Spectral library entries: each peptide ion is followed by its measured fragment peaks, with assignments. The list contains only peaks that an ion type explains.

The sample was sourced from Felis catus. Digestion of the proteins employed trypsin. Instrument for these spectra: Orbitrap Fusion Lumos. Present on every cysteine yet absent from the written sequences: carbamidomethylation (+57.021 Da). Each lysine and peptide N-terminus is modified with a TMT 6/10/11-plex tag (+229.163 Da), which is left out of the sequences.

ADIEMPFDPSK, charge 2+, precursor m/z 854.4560
pk 230.169 45 <intact tag>
pk 301.206 6 <b1>
pk 360.155 5 <int(PFD)>
pk 376.274 32 <y1>
pk 416.233 35 <b2>
pk 529.317 11 <b3>
pk 560.358 100 <y3>
pk 630.366 6 <a4>
pk 658.358 41 <b4>
pk 761.402 8 <a5>
pk 789.398 30 <b5>
pk 822.451 6 <y5>
pk 919.504 23 <y6>
pk 1050.540 9 <y7>
pk 1148.545 39 <b8>
pk 1179.580 4 <y8>
Posterior probability: 99%

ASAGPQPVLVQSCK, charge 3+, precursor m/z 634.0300
pk 169.133 25 <int(PV-CO)>
pk 197.128 13 <int(PV)>
pk 226.118 9 <int(PQ)>
pk 230.169 16 <intact tag>
pk 268.656 3 <y2^2>
pk 301.207 3 <b1>
pk 310.212 11 <int(PVL)>
pk 367.196 7 <y4-H2O^2>
pk 376.275 18 <y1>
pk 388.239 5 <b2>
pk 459.275 12 <b3>
pk 516.296 47 <b4>
pk 536.305 19 <y2>
pk 623.336 43 <y3>
pk 713.412 14 <a6>
pk 733.384 5 <y4-H2O>
pk 734.368 13 <y4-NH3>
pk 741.406 100 <b6>
pk 751.394 36 <y4>
pk 850.461 25 <y5>
pk 909.531 6 <a8>
pk 937.526 12 <b8>
pk 963.544 16 <y6>
pk 1050.610 7 <b9>
pk 1062.609 3 <y7>
pk 1159.664 8 <y8>
Posterior probability: 99%

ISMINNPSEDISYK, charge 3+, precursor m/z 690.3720
pk 167.081 9 <int(PS-H2O)>
pk 185.091 8 <int(PS)>
pk 230.169 44 <intact tag>
pk 343.252 11 <b1>
pk 376.273 90 <y1>
pk 429.159 30 <int(PSED)>
pk 430.283 13 <b2>
pk 539.336 43 <y2>
pk 561.323 33 <b3>
pk 626.366 100 <y3>
pk 646.409 7 <a4>
pk 674.405 30 <b4>
pk 739.451 22 <y4>
pk 788.448 37 <b5>
pk 854.476 25 <y5>
pk 874.494 14 <a6>
pk 885.460 11 <b6-NH3>
pk 902.489 78 <b6>
pk 983.516 12 <y6>
pk 1070.541 11 <y7>
pk 1330.632 12 <b10>
Posterior probability: 99%

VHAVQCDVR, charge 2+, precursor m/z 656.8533
pk 110.071 4 <imm H>
pk 158.092 2 <y1-NH3>
pk 175.118 16 <y1>
pk 209.102 4 <int(HA)>
pk 230.169 30 <intact tag>
pk 257.160 4 <y2-NH3>
pk 274.186 100 <y2>
pk 276.064 3 <int(CD)>
pk 301.243 21 <a1>
pk 308.171 3 <int(HAV)>
pk 329.238 30 <b1>
pk 382.733 3 <b5^2>
pk 438.302 4 <a2>
pk 466.296 19 <b2>
pk 492.736 7 <y8^2>
pk 511.749 4 <b7-NH3^2>
pk 520.262 15 <b7^2>
pk 532.217 3 <y4-NH3>
pk 537.333 21 <b3>
pk 636.401 15 <b4>
pk 648.339 5 <parent-NH3^2>
pk 677.302 5 <y5>
pk 764.460 9 <b5>
pk 776.368 11 <y6>
pk 847.406 20 <y7>
pk 924.495 2 <b6>
pk 967.436 3 <y8-NH3>
pk 984.463 45 <y8>
pk 1039.515 64 <b7>
Posterior probability: 99%